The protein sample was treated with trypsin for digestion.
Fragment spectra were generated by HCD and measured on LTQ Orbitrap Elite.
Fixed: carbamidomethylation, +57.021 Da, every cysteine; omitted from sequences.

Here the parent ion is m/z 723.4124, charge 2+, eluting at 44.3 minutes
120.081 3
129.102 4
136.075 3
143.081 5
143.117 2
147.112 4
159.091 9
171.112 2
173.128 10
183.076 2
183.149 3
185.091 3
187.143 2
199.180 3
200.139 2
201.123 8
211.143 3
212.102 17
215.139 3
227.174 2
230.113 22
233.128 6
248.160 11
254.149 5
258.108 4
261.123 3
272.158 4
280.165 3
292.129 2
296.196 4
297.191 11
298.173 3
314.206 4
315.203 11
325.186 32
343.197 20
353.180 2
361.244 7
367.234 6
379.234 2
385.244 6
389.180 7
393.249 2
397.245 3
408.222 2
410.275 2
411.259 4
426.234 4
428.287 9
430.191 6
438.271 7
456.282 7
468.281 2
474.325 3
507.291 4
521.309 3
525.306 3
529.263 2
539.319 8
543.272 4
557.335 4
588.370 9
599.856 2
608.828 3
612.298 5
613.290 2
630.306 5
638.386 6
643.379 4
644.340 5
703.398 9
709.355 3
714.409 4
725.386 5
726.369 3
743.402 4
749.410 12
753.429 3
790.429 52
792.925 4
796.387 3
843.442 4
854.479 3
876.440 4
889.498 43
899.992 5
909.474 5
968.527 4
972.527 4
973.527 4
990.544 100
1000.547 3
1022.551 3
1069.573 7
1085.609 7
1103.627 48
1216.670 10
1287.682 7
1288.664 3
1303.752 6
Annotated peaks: 147.112 y1, 248.160 y2, 361.244 y3, 474.325 y4, 588.370 y5, 703.398 y6, 790.429 y7, 889.498 y8, 990.544 y9, 1103.627 y10, 1303.752 y12, 143.081 b2, 230.113 b3, 343.197 b4, 456.282 b5, 129.102 y1-H2O, 972.527 y9-H2O, 973.527 y9-NH3, 1085.609 y10-H2O, 599.856 y11-H2O^2+, 212.102 b3-H2O, 325.186 b4-H2O, 438.271 b5-H2O, 539.319 b6-H2O, 638.386 b7-H2O, 315.203 a4, 428.287 a5, 714.409 precursor-H2O^2+, 173.128 int SL-CO, 187.143 int LT-CO, 199.180 int LL-CO, 201.123 int SL, 215.139 int LT, 227.174 int LL, 254.149 int ASL-H2O, 272.158 int ASL, 296.196 int SLL-H2O, 314.206 int SLL, 385.244 int ASLL, 430.191 int SDNL
Hits:
#1 AASLLTVSDNLITK 0.99
Precursor error: -2.4 ppm
Explained intensity: 69%
Cleavages seen: 12 of 13
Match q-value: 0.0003